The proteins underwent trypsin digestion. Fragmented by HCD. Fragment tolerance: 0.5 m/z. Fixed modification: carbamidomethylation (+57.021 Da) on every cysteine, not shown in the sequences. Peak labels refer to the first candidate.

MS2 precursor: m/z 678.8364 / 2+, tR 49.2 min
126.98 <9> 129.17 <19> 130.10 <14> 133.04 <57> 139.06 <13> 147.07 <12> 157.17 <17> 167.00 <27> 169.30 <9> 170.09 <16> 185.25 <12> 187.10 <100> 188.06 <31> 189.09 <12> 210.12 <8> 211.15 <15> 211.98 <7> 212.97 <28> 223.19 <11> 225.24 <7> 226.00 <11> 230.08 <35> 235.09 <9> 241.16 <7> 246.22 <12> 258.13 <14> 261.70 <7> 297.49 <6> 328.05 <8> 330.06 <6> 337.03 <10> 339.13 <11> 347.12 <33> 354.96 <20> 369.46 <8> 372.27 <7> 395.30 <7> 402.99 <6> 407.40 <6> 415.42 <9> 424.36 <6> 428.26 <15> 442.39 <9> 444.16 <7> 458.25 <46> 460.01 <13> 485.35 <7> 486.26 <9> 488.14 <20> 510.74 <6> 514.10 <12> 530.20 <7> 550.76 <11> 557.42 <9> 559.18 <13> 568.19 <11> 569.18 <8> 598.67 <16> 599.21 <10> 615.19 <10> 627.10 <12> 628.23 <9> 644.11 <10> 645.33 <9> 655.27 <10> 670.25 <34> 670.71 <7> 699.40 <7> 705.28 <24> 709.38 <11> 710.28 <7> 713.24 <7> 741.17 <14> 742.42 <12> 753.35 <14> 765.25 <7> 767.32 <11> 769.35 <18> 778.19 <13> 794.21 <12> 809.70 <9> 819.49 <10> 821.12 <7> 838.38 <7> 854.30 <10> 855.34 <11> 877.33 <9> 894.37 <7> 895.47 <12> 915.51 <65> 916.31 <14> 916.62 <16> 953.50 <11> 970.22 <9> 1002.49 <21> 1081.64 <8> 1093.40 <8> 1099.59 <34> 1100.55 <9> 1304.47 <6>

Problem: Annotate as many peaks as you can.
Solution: 133.04: a1; 147.07: y1; 230.08: a2; 246.22: y2; 258.13: b2; 337.03: b3-H2O; 354.96: b3; 458.25: y8 2+; 488.14: y4; 670.25: precursor-H2O 2+; 705.28: y6; 709.38: b7; 915.51: y8; 916.31: y8 iso1; 1002.49: y9; 1093.40: b10-H2O; 1099.59: y10; 1100.55: y10 iso1

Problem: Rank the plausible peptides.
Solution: CPPSPLGCELVK
Chance of being right: 0.99

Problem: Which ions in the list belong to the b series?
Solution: b2, b3 and b7.

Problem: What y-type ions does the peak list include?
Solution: y1, y2, y4, y6, y8, y9 and y10.

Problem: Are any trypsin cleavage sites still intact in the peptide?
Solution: The peptide contains none.